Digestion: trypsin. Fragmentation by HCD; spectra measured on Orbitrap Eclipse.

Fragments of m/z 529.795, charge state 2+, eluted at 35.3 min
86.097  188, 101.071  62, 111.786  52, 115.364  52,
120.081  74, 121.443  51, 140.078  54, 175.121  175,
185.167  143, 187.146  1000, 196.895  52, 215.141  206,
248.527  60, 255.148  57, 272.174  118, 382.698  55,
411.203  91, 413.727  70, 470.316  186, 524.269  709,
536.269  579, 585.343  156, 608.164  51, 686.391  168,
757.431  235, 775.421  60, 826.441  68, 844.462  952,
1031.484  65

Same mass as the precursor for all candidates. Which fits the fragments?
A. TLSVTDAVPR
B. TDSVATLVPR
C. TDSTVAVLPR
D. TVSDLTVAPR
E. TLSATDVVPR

TLSATDVVPR, option E.

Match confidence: near certain
Peaks accounted for:
86.097: imm L/I
175.121: y1
187.146: a2
215.141: b2
255.148: y2-NH3
272.174: y2
413.727: y8-H2O(2+)
470.316: y4
585.343: y5
686.391: y6
757.431: y7
844.462: y8